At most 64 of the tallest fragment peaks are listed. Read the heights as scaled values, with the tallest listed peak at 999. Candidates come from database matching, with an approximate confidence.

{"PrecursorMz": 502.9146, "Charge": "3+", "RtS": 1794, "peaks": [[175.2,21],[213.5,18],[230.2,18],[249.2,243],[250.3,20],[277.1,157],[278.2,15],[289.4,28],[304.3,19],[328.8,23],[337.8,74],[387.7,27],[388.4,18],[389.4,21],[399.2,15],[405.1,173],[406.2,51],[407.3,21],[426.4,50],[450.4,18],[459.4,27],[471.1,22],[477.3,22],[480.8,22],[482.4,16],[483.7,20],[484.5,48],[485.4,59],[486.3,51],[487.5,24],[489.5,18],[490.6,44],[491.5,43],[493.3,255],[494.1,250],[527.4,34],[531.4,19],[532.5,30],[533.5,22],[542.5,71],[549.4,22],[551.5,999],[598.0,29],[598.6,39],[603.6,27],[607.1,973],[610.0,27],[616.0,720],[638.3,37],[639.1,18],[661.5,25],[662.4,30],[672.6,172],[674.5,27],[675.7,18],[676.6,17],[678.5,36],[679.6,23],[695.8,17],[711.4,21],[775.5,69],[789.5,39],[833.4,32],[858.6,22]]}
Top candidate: YLEPSKDFTHNR
Confidence: confident, 99%
Mods: none
Elemental formula: C67H99N19O21
Monoisotopic mass: 1505.7263 Da
Share of listed intensity explained: 66%
Backbone bonds with an ion: 9 of 11
Residues the ladder does not order: P4-S5, H10-N11
Matched peaks:
m/z 175.2: y1
m/z 249.2: a2
m/z 277.1: b2
m/z 405.1: y10-H2O^3
m/z 426.4: y3
m/z 459.4: y7^2
m/z 527.4: y4
m/z 551.5: y9^2
m/z 607.1: y10-H2O^2
m/z 616.0: y10^2
m/z 672.6: y11^2
m/z 674.5: y5
m/z 789.5: y6
m/z 833.4: b7

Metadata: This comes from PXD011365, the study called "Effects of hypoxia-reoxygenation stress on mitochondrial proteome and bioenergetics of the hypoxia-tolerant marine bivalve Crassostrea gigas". Origin (species): Magallana gigas. For digestion, trypsin was used. These are CID spectra. Fragment m/z values are accurate only to about 0.5.